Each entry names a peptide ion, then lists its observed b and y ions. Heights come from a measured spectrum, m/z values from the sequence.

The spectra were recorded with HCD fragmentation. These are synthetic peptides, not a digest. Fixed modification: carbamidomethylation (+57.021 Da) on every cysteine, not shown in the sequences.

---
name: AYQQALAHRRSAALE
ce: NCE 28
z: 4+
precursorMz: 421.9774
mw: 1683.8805
peak_list:
- mz: 148.060
  intensity: 100
  ion: "y1"
- mz: 712.879
  intensity: 83
  ion: "b13^2"
- mz: 505.778
  intensity: 57
  ion: "y9^2"
- mz: 562.320
  intensity: 52
  ion: "y10^2"
- mz: 475.588
  intensity: 48
  ion: "b13^3"
- mz: 597.839
  intensity: 48
  ion: "y11^2"
- mz: 661.868
  intensity: 39
  ion: "y12^2"
- mz: 235.108
  intensity: 35
  ion: "b2"
- mz: 677.360
  intensity: 17
  ion: "b12^2"
- mz: 363.166
  intensity: 13
  ion: "b3"
- mz: 451.909
  intensity: 13
  ion: "b12^3"
- mz: 470.260
  intensity: 9
  ion: "y8^2"
- mz: 484.267
  intensity: 9
  ion: "y13^3"
- mz: 491.225
  intensity: 9
  ion: "b4"
- mz: 513.283
  intensity: 9
  ion: "b14^3"
- mz: 725.897
  intensity: 9
  ion: "y13^2"
- mz: 538.622
  intensity: 4
  ion: "y14^3"

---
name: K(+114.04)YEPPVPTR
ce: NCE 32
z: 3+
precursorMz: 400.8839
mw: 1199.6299
peak_list:
- mz: 373.219
  intensity: 100
  ion: "y3"
- mz: 535.251
  intensity: 47
  ion: "b3"
- mz: 632.304
  intensity: 44
  ion: "b4"
- mz: 175.119
  intensity: 21
  ion: "y1"
- mz: 569.341
  intensity: 20
  ion: "y5"
- mz: 406.208
  intensity: 13
  ion: "b2"
- mz: 187.113
  intensity: 8
  ion: "y3^2"
- mz: 333.700
  intensity: 8
  ion: "y6^2"
- mz: 666.393
  intensity: 8
  ion: "y6"
- mz: 276.167
  intensity: 7
  ion: "y2"
- mz: 472.288
  intensity: 7
  ion: "y4"
- mz: 136.074
  intensity: 3
  ion: "imm Y"
- mz: 268.129
  intensity: 3
  ion: "b3^2"
- mz: 316.656
  intensity: 3
  ion: "b4^2"
- mz: 729.357
  intensity: 2
  ion: "b5"
- mz: 285.174
  intensity: 1
  ion: "y5^2"

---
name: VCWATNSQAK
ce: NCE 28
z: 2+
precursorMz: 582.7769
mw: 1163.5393
peak_list:
- mz: 905.448
  intensity: 100
  ion: "y8"
- mz: 648.331
  intensity: 97
  ion: "y6"
- mz: 260.106
  intensity: 64
  ion: "b2"
- mz: 719.368
  intensity: 43
  ion: "y7"
- mz: 1065.478
  intensity: 30
  ion: "y9"
- mz: 533.243
  intensity: 26
  ion: "y9^2"
- mz: 433.241
  intensity: 25
  ion: "y4"
- mz: 446.186
  intensity: 24
  ion: "b3"
- mz: 547.283
  intensity: 20
  ion: "y5"
- mz: 346.208
  intensity: 13
  ion: "y3"
- mz: 147.113
  intensity: 11
  ion: "y1"
- mz: 218.150
  intensity: 6
  ion: "y2"
- mz: 517.223
  intensity: 4
  ion: "b4"
- mz: 453.227
  intensity: 3
  ion: "y8^2"

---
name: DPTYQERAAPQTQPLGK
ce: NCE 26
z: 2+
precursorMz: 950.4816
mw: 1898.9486
peak_list:
- mz: 892.968
  intensity: 100
  ion: "y16^2"
- mz: 414.271
  intensity: 16
  ion: "y4"
- mz: 868.489
  intensity: 11
  ion: "y8"
- mz: 1032.474
  intensity: 11
  ion: "b9"
- mz: 1486.692
  intensity: 5
  ion: "b13"

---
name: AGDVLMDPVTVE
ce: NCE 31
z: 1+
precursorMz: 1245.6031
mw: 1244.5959
peak_list:
- mz: 544.298
  intensity: 100
  ion: "y5"
- mz: 456.245
  intensity: 73
  ion: "b5"
- mz: 343.161
  intensity: 63
  ion: "b4"
- mz: 702.313
  intensity: 54
  ion: "b7"
- mz: 244.093
  intensity: 52
  ion: "b3"
- mz: 348.177
  intensity: 27
  ion: "y3"
- mz: 587.286
  intensity: 27
  ion: "b6"
- mz: 898.434
  intensity: 23
  ion: "b9"
- mz: 999.482
  intensity: 12
  ion: "b10"
- mz: 659.325
  intensity: 9
  ion: "y6"

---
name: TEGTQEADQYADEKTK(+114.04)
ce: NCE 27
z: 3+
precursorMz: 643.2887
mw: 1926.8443
peak_list:
- mz: 805.405
  intensity: 100
  ion: "y6"
- mz: 734.368
  intensity: 97
  ion: "y5"
- mz: 960.391
  intensity: 51
  ion: "b9"
- mz: 849.384
  intensity: 46
  ion: "y14^2"
- mz: 968.468
  intensity: 43
  ion: "y7"
- mz: 231.098
  intensity: 35
  ion: "b2"
- mz: 619.341
  intensity: 35
  ion: "y4"
- mz: 832.332
  intensity: 22
  ion: "b8"
- mz: 362.203
  intensity: 20
  ion: "y2"
- mz: 490.298
  intensity: 15
  ion: "y3"
- mz: 646.268
  intensity: 14
  ion: "b6"
- mz: 717.305
  intensity: 12
  ion: "b7"
- mz: 261.156
  intensity: 11
  ion: "y1"
- mz: 517.225
  intensity: 9
  ion: "b5"
- mz: 820.874
  intensity: 9
  ion: "y13^2"
- mz: 1123.454
  intensity: 9
  ion: "b10"
- mz: 403.206
  intensity: 7
  ion: "y6^2"
- mz: 484.738
  intensity: 7
  ion: "y7^2"
- mz: 1096.527
  intensity: 7
  ion: "y8"
- mz: 288.119
  intensity: 6
  ion: "b3"
- mz: 1282.591
  intensity: 6
  ion: "y10"
- mz: 389.167
  intensity: 5
  ion: "b4"
- mz: 770.350
  intensity: 5
  ion: "y12^2"
- mz: 641.799
  intensity: 4
  ion: "y10^2"
- mz: 1211.554
  intensity: 4
  ion: "y9"
- mz: 367.688
  intensity: 3
  ion: "y5^2"
- mz: 913.906
  intensity: 3
  ion: "y15^2"